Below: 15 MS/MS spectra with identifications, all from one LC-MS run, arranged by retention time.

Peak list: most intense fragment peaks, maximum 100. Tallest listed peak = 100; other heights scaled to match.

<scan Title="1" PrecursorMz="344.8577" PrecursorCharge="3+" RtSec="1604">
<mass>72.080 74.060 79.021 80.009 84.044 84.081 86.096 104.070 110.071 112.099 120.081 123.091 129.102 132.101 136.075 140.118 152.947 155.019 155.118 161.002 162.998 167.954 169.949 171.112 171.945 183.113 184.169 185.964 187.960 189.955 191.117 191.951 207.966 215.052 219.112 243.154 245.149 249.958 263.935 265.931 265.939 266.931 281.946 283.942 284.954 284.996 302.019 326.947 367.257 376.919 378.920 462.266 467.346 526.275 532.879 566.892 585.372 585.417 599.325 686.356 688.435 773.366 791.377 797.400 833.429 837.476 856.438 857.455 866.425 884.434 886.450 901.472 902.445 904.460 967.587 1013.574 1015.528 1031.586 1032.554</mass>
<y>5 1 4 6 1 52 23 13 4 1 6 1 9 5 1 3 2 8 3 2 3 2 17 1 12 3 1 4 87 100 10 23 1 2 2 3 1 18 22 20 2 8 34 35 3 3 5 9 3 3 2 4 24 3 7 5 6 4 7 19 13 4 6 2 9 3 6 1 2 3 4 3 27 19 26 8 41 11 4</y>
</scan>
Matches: {"KAFSHRSSL": "90%"}
Monoisotopic mass: 1031.5512 Da
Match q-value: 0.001
Matched peaks:
mz,ion
84.081,immonium K-NH3
86.096,immonium L/I
110.071,immonium H
120.081,immonium F
132.101,y1
183.113,b2-NH3
462.266,y4
599.325,y5
686.356,y6
797.400,b7-NH3
833.429,y7
884.434,b8-NH3
886.450,y8-H2O
904.460,y8
1032.554,precursor

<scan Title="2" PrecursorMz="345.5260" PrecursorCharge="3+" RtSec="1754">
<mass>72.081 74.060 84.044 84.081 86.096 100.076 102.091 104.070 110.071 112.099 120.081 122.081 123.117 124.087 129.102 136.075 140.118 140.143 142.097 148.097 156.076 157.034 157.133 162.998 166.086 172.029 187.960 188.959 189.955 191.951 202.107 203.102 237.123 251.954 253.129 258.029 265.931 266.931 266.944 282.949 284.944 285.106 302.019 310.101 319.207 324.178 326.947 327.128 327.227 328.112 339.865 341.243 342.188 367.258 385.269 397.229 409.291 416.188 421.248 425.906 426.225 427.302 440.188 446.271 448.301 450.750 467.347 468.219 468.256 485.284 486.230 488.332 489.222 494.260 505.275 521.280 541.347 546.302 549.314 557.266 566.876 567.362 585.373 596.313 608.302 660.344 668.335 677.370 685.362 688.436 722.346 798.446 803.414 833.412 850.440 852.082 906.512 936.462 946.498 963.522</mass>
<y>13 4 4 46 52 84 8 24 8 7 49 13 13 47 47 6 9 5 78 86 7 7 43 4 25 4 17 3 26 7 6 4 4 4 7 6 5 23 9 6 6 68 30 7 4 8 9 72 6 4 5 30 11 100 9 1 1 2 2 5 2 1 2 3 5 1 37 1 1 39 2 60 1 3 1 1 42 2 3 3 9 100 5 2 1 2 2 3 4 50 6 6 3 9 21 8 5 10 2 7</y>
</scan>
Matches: {"AIKNNKEAF": "90%"}
Monoisotopic mass: 1033.5556 Da
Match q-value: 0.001
From protein: Zinc finger CCHC domain-containing protein 8 (ZCCHC8, Q6NZY4)
Matched peaks:
mz,ion
84.044,immonium E-H2O
84.081,immonium K-NH3
86.096,immonium L/I
120.081,immonium F
157.133,a2
166.086,y1
237.123,y2
494.260,y4
608.302,y5
722.346,y6
798.446,b7
833.412,y7-NH3
850.440,y7
946.498,y8-NH3
963.522,y8

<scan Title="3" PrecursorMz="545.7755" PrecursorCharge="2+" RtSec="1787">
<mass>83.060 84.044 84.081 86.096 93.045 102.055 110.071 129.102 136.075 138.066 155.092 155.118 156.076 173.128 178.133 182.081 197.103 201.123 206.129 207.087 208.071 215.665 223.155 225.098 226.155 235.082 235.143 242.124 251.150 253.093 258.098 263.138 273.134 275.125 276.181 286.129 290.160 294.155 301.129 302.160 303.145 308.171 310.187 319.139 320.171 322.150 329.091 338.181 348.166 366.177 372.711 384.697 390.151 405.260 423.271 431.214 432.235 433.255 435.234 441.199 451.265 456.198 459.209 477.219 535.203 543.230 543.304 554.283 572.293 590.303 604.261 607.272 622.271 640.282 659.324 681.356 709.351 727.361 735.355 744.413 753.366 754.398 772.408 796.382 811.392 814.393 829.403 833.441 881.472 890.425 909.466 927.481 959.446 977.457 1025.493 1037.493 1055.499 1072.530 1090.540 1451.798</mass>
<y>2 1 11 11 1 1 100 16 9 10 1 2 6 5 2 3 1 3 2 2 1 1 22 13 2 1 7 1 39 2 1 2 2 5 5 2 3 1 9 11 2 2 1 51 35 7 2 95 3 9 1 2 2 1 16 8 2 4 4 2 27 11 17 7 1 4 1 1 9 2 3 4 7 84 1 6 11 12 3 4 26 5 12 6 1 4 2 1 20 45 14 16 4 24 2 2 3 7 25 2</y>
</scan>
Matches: {"LSHLPSHHY": "99%"}
Monoisotopic mass: 1089.5356 Da
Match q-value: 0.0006
From protein: Cell division cycle protein 27 homolog (CDC27, P30260)
Matched peaks:
mz,ion
86.096,immonium L/I
110.071,immonium H
136.075,immonium Y
173.128,a2
182.081,y1
197.103,internal-SH-CO
201.123,b2
207.087,internal-SH-H2O
223.155,internal-HL-CO
225.098,internal-SH
251.150,internal-HL
275.125,internal-HH
301.129,y2-H2O
310.187,a3
319.139,y2
320.171,b3-H2O
322.150,internal-PSH
338.181,b3
423.271,a4
433.255,b4-H2O
435.234,internal-SHLP
451.265,b4
456.198,y3
459.209,internal-PSHH
543.230,y4
622.271,y5-H2O
640.282,y5
735.355,y6-H2O
744.413,a7
753.366,y6
754.398,b7-H2O
772.408,b7
881.472,a8
890.425,y7
909.466,b8
959.446,y8-H2O
977.457,y8
1090.540,precursor

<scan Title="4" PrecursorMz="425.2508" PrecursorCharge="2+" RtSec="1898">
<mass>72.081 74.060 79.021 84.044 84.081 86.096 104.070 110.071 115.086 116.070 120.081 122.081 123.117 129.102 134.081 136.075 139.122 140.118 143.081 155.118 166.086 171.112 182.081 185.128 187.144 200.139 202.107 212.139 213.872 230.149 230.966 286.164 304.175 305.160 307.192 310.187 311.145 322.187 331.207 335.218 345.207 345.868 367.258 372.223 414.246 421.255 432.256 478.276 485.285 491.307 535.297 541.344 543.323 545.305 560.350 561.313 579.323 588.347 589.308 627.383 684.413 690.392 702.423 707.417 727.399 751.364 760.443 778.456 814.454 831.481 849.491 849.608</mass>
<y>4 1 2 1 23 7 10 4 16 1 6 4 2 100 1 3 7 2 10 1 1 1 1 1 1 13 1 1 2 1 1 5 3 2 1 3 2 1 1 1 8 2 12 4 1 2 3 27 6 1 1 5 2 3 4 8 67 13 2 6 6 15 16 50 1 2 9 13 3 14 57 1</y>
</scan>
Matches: {"AAKTGVRF": "99%"}
Monoisotopic mass: 848.4868 Da
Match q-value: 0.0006
From protein: Nucleolar and spindle-associated protein 1 (NUSAP1, Q9BXS6)
Matched peaks:
mz,ion
72.081,immonium V
74.060,immonium T
84.081,immonium K-NH3
115.086,a2
120.081,immonium F
143.081,b2
166.086,y1
200.139,internal-AK
212.139,internal-KT-H2O
230.149,internal-KT
304.175,y2-H2O
305.160,y2-NH3
322.187,y2
345.207,y6-H2O(2+)
372.223,b4
414.246,internal-TGVR
421.255,y3
478.276,y4
561.313,y5-H2O
579.323,y5
684.413,b7
690.392,y6-NH3
707.417,y6
760.443,y7-H2O
778.456,y7
849.491,precursor

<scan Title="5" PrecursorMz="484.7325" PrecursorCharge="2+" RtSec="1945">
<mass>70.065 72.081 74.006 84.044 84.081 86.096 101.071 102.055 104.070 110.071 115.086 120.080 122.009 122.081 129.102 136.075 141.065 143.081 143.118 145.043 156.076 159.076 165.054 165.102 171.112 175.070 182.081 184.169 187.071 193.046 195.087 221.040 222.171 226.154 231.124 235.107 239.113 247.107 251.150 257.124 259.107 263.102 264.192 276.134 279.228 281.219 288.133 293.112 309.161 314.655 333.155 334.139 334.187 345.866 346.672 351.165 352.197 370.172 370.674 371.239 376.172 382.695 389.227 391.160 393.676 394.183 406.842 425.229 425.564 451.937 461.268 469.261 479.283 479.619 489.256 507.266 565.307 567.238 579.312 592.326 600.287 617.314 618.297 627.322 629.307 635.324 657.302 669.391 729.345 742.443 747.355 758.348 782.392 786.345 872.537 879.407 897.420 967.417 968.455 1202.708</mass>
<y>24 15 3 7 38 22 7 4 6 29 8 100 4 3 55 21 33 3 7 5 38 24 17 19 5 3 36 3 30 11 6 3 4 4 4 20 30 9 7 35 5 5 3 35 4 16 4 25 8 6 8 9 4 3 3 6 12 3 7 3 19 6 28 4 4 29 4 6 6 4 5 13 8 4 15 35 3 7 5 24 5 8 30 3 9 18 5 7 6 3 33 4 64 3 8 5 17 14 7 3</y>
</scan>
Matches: {"ADFQLHTH": "99%"}
Monoisotopic mass: 967.4512 Da
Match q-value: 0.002
From protein: Non-selective voltage-gated ion channel VDAC3 (VDAC3, Q9Y277)
Matched peaks:
mz,ion
84.044,immonium Q-NH3
86.096,immonium L/I
101.071,immonium Q
110.071,immonium H
120.080,immonium F
156.076,y1
159.076,a2
187.071,b2
235.107,internal-DF-CO
239.113,y2-H2O
251.150,internal-LH
257.124,y2
263.102,internal-DF
276.134,internal-FQ
309.161,y5-H2O(2+)
334.139,b3
334.187,internal-LHT-H2O
352.197,internal-LHT
376.172,y3-H2O
382.695,y6-H2O(2+)
391.160,internal-DFQ
394.183,y3
489.256,y4-H2O
507.266,y4
617.314,y5-H2O
618.297,y5-NH3
635.324,y5
782.392,y6
879.407,y7-H2O
897.420,y7
968.455,precursor

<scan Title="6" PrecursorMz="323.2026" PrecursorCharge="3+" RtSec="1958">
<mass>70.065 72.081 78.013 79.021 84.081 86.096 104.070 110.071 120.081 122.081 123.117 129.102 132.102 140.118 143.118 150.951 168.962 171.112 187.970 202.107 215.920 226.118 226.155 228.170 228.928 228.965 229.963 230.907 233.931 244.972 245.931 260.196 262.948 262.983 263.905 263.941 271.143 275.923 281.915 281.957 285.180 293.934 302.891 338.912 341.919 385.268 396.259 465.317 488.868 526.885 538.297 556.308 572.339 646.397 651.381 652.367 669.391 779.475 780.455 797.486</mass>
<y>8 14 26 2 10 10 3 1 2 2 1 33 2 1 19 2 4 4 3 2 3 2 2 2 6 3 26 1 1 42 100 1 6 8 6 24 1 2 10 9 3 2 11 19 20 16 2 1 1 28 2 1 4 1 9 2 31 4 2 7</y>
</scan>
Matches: {"AVKPPTNKL": "99%"}
Monoisotopic mass: 966.5862 Da
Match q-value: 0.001
From protein: PC4 and SFRS1-interacting protein (PSIP1, O75475)
Matched peaks:
mz,ion
70.065,immonium P
72.081,immonium V
84.081,immonium K-NH3
86.096,immonium L/I
132.102,y1
143.118,a2
171.112,b2
260.196,y2
396.259,b4
538.297,internal-PPTNK
572.339,y5
651.381,y6-H2O
652.367,y6-NH3
669.391,y6
779.475,y7-H2O
780.455,y7-NH3
797.486,y7

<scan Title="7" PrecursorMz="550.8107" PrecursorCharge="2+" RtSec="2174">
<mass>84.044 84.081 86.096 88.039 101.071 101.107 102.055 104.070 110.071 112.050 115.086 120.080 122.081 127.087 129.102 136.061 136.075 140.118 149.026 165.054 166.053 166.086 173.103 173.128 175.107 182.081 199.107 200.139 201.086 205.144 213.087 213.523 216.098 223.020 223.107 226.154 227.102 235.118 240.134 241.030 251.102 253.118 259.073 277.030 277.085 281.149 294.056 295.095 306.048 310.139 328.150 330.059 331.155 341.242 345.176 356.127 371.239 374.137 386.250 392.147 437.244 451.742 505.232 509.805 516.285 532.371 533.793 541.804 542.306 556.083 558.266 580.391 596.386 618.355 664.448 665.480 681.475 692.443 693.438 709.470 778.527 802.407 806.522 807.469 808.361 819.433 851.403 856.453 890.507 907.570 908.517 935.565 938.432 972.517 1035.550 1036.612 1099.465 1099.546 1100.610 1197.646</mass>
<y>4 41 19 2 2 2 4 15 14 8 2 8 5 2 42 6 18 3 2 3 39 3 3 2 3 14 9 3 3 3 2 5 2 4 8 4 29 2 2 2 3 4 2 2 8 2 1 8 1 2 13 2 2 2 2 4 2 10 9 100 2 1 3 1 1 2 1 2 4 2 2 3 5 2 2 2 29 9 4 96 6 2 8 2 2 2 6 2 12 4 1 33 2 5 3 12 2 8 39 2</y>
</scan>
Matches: {"KTRPLIPEM[Oxidation]": "99%"}
Monoisotopic mass: 1099.6060 Da
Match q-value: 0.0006
From protein: Lysine-specific demethylase 4B (KDM4B, O94953)
Matched peaks:
mz,ion
84.044,immonium E-H2O
84.081,immonium K-NH3
86.096,immonium L/I
101.107,a1
102.055,immonium E
166.053,y1
199.107,internal-PE-CO
227.102,internal-PE
277.085,y2-H2O
295.095,y2
328.150,y3-CH4SO
374.137,y3-H2O
386.250,b3
392.147,y3
505.232,y4
541.804,precursor-H2O(2+)
596.386,b5
681.475,a6
692.443,b6-NH3
709.470,b6
778.527,a7
806.522,b7
807.469,y7-CH4SO
907.570,a8
908.517,y8-CH4SO
935.565,b8
972.517,y8
1100.610,precursor

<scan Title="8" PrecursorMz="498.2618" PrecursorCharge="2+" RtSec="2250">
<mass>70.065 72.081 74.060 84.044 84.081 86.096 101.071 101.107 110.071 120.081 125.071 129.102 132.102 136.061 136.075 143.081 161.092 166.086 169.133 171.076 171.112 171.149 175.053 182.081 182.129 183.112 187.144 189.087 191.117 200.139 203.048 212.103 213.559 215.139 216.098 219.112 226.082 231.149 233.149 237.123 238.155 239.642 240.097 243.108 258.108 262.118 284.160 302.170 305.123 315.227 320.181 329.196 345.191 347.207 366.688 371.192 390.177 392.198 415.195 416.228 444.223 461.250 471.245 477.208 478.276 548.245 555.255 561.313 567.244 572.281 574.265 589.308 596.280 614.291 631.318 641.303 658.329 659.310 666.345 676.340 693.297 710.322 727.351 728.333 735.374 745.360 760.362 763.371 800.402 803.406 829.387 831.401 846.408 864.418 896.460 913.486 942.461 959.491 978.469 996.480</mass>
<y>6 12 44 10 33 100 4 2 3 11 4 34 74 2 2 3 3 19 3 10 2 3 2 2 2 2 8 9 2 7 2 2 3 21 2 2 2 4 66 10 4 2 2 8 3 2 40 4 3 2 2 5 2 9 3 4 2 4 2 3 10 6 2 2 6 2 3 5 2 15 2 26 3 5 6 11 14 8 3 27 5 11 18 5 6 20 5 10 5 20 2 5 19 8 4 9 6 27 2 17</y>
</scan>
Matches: {"KAFNQSSTL": "99%"}
Monoisotopic mass: 994.5084 Da
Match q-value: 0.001
Matched peaks:
mz,ion
74.060,immonium T
84.044,immonium Q-NH3
84.081,immonium K-NH3
86.096,immonium L/I
101.071,immonium Q
101.107,a1
120.081,immonium F
132.102,y1
161.092,internal-ST-CO
171.076,internal-ST-H2O
182.129,b2-H2O
183.112,b2-NH3
189.087,internal-ST
191.117,internal-AF-CO
200.139,b2
215.139,y2-H2O
216.098,internal-QS
219.112,internal-AF
233.149,y2
243.108,internal-NQ
262.118,internal-FN
302.170,y3-H2O
320.181,y3
329.196,b3-H2O
347.207,b3
390.177,internal-FNQ
444.223,b4-NH3
461.250,b4
477.208,internal-FNQS
561.313,a5
572.281,b5-NH3
589.308,b5
658.329,b6-H2O
659.310,b6-NH3
676.340,b6
735.374,a7
745.360,b7-H2O
763.371,b7
846.408,b8-H2O
864.418,b8

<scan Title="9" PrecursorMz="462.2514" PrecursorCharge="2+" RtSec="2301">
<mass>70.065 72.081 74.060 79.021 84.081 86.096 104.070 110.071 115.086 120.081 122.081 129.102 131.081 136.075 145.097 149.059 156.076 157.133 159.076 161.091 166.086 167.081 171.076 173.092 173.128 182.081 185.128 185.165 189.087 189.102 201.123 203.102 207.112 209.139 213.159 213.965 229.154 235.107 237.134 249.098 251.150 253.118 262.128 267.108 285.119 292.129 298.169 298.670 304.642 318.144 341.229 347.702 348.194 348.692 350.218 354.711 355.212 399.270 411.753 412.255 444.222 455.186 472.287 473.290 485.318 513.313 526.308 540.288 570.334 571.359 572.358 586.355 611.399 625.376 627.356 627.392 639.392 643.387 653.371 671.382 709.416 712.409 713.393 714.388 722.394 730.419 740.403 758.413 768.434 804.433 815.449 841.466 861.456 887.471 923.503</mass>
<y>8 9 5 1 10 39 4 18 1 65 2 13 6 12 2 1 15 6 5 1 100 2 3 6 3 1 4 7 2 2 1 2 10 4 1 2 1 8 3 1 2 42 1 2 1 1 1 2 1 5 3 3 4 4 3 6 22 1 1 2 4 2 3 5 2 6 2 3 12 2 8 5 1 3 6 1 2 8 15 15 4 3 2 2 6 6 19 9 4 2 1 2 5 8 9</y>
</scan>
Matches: {"LARTAGTSF": "99%"}
Monoisotopic mass: 922.4872 Da
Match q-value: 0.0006
Matched peaks:
mz,ion
74.060,immonium T
86.096,immonium L/I
120.081,immonium F
131.081,internal-GT-CO
145.097,internal-TA-CO
157.133,a2
159.076,internal-GT
161.091,internal-TS-CO
166.086,y1
171.076,internal-TS-H2O
173.092,internal-TA
185.128,b2
189.087,internal-TS
235.107,y2-H2O
253.118,y2
341.229,b3
485.318,a5
513.313,b5
570.334,b6
643.387,a7
653.371,b7-H2O
671.382,b7
730.419,a8
740.403,b8-H2O
758.413,b8

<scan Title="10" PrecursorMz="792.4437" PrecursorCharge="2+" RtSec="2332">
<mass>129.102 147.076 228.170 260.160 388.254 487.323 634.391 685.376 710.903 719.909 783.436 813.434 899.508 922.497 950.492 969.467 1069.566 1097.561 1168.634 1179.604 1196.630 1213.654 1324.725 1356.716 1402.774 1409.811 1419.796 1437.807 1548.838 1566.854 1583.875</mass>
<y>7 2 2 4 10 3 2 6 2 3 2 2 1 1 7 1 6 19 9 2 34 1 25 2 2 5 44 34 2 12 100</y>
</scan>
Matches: {"KVWRDQHFVKIQ": "99%"}
Monoisotopic mass: 1582.8732 Da
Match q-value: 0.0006
From protein: Transferrin receptor protein 1 (TFRC, P02786)
Matched peaks:
mz,ion
147.076,y1
228.170,b2
260.160,y2
388.254,y3
487.323,y4
634.391,y5
685.376,b5
783.436,precursor-H2O(2+)
813.434,b6
899.508,y7
922.497,a7
950.492,b7
1069.566,a8
1097.561,b8
1168.634,a9
1179.604,b9-NH3
1196.630,b9
1324.725,b10
1356.716,y10
1409.811,a11
1419.796,b11-H2O
1437.807,b11
1583.875,precursor

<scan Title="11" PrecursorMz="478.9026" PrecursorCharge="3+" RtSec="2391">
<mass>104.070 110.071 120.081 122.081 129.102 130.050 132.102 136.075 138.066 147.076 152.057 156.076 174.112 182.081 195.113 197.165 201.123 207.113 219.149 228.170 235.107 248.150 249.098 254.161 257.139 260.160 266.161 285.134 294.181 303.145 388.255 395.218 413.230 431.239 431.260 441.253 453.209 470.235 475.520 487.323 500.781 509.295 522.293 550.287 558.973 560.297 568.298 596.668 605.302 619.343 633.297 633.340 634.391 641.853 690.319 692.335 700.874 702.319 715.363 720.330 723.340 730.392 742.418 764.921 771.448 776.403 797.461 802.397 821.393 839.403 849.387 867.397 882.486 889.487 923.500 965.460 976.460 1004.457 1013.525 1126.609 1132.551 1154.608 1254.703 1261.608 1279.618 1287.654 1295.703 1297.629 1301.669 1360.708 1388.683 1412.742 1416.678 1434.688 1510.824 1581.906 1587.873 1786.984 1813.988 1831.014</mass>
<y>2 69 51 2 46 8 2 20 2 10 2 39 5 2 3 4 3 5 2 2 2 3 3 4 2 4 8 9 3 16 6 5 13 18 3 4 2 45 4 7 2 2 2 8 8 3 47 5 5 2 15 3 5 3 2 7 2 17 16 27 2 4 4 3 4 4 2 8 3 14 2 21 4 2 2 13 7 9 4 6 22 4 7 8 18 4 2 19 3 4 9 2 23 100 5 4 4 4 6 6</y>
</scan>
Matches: {"PRTDYSFHKFH": "99%"}
Monoisotopic mass: 1433.6840 Da
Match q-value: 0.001
From protein: HLA class II histocompatibility antigen, DP alpha 1 chain (HLA-DPA1, P20036)
Matched peaks:
mz,ion
110.071,immonium H
120.081,immonium F
136.075,immonium Y
138.066,y1-H2O
156.076,y1
207.113,internal-SF-CO
235.107,internal-SF
254.161,b2
266.161,internal-HK
285.134,y2-H2O
303.145,y2
413.230,y3-H2O
431.239,y3
453.209,b4-NH3
470.235,b4
550.287,y4-H2O
560.297,internal-FHKF
568.298,y4
605.302,a5
633.297,b5
692.335,a6
702.319,b6-H2O
715.363,y5
720.330,b6
802.397,y6
839.403,a7
849.387,b7-H2O
867.397,b7
965.460,y7
976.460,a8
1004.457,b8
1132.551,b9
1261.608,b10-H2O
1279.618,b10
1434.688,precursor

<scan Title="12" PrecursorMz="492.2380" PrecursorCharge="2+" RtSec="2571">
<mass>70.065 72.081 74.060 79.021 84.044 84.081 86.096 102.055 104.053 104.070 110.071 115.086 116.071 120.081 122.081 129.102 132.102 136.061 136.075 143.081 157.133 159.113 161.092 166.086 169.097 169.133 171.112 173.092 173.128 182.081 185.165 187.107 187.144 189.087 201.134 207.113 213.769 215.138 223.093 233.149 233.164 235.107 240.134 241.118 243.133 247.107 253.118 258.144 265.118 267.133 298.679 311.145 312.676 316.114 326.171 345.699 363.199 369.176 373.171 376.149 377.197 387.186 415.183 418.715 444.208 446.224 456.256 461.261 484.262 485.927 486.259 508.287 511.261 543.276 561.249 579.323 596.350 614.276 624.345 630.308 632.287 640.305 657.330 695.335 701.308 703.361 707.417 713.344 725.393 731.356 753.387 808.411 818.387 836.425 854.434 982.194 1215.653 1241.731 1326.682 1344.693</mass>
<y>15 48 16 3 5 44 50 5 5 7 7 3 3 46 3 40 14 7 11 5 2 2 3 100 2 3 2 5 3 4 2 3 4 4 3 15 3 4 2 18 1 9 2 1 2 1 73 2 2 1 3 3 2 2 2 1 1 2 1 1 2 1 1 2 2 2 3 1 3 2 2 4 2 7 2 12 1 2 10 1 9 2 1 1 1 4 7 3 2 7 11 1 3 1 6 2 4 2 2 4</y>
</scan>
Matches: {"STKEDAVSF": "99%"}
Monoisotopic mass: 982.4607 Da
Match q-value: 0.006
From protein: NADH dehydrogenase [ubiquinone] iron-sulfur protein 4, mitochondrial (NDUFS4, O43181)
Matched peaks:
mz,ion
72.081,immonium V
74.060,immonium T
84.044,immonium E-H2O
84.081,immonium K-NH3
102.055,immonium E
120.081,immonium F
159.113,internal-VS-CO
161.092,a2
166.086,y1
169.097,internal-VS-H2O
171.112,internal-AV
187.107,internal-VS
189.087,b2
235.107,y2-H2O
240.134,internal-KE-H2O
253.118,y2
258.144,internal-KE
316.114,internal-EDA
373.171,internal-KED
415.183,internal-EDAV
444.208,internal-KEDA
446.224,b4
561.249,b5
614.276,b6-H2O
632.287,b6
703.361,a7
713.344,b7-H2O
731.356,b7
818.387,b8

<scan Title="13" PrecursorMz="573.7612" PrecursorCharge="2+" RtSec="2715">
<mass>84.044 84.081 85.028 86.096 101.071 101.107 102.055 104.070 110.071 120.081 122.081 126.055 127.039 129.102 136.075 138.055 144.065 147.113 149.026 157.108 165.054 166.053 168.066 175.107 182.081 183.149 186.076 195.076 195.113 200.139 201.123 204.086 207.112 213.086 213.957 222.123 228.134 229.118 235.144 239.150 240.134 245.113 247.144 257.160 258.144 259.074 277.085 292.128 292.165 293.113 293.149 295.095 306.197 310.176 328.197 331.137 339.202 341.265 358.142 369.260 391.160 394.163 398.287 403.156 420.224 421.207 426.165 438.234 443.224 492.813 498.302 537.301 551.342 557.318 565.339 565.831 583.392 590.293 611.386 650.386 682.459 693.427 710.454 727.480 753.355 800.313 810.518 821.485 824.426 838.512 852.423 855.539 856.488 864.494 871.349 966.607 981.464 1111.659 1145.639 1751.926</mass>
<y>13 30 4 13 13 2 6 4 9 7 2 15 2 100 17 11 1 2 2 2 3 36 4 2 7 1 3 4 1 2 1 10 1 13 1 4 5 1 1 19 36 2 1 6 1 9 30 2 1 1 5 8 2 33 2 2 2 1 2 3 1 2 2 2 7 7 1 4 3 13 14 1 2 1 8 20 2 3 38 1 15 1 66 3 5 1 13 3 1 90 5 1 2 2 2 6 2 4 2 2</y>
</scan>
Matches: {"KAQDFYVEM[Oxidation]": "90%"}
Monoisotopic mass: 1145.5063 Da
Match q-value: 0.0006
From protein: Ankyrin repeat domain-containing protein 13B (ANKRD13B, Q86YJ7)
Matched peaks:
mz,ion
84.044,immonium E-H2O
84.081,immonium K-NH3
101.071,immonium Q
101.107,a1
102.055,immonium E
120.081,immonium F
136.075,immonium Y
166.053,y1
200.139,b2
277.085,y2-H2O
295.095,y2
328.197,b3
394.163,y3
443.224,b4
590.293,b5
753.355,b6
824.426,a7
852.423,b7
981.464,b8

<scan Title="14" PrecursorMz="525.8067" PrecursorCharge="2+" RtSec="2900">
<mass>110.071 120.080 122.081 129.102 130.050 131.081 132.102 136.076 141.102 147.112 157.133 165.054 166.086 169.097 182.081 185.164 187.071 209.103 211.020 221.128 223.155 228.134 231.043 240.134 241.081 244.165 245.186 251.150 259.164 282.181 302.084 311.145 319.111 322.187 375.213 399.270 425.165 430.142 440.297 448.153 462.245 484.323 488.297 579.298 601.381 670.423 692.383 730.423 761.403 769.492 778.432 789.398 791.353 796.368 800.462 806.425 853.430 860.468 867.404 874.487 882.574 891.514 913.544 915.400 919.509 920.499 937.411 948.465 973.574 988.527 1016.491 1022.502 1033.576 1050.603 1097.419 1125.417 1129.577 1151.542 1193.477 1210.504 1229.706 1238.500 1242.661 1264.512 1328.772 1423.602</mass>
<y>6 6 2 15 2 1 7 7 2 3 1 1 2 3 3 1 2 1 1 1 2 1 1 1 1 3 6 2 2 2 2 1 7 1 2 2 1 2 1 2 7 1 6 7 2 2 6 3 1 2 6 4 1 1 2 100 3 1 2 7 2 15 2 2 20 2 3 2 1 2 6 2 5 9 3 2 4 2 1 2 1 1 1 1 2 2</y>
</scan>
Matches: {"HIRGDINIL": "99%"}
Monoisotopic mass: 1049.5982 Da
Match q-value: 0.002
From protein: DNA replication licensing factor MCM3 (MCM3, P25205)
Matched peaks:
mz,ion
110.071,immonium H
132.102,y1
223.155,a2
228.134,internal-IN
245.186,y2
251.150,b2
579.298,b5
692.383,b6
778.432,a7
789.398,b7-NH3
800.462,y7
806.425,b7
891.514,a8
913.544,y8
919.509,b8
1050.603,precursor

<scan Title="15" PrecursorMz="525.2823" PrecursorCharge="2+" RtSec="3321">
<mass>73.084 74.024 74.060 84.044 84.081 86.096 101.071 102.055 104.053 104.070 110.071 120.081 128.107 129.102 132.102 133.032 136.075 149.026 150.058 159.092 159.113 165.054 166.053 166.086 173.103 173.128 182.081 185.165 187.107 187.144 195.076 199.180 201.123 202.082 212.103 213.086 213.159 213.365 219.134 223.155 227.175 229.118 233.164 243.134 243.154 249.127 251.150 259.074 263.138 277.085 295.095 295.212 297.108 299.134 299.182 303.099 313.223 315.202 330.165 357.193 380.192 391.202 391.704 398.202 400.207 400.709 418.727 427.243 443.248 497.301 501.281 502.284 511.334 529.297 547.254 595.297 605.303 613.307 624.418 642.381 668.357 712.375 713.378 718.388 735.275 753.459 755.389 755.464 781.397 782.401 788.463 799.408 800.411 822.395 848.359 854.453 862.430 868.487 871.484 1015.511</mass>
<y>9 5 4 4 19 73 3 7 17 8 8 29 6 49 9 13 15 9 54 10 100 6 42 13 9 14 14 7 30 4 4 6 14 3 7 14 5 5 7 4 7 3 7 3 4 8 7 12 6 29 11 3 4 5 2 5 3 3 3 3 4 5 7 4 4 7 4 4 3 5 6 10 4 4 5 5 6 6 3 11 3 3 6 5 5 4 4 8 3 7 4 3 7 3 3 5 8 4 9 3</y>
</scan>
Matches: {"KAITDIIEM[Oxidation]": "99%"}
Monoisotopic mass: 1048.5474 Da
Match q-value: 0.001
From protein: Rab5 GDP/GTP exchange factor (RABGEF1, Q9UJ41)
Matched peaks:
mz,ion
74.060,immonium T
84.044,immonium E-H2O
84.081,immonium K-NH3
86.096,immonium L/I
102.055,immonium E
104.053,immonium M
166.053,y1
277.085,y2-H2O
295.095,y2
295.212,b3-H2O
313.223,b3
330.165,internal-ITD
443.248,internal-ITDI
529.297,b5
642.381,b6
755.464,b7

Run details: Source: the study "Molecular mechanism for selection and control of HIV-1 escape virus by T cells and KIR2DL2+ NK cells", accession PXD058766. Organisms in this study: Homo sapiens and Human immunodeficiency virus 1. Experimental condition: strain: CD4.221-C*12:02; material: B lymphoblastoid cells; treatment: HIV-1 NL4-3 infection; genotype: virus wild type; time: 3 days post infection; extract: HLA class I peptides (W6/32 immunoprecipitation); fraction: odd fraction pool. Protease treatment was omitted before the peptides were measured. Spectra were acquired on Q Exactive HF.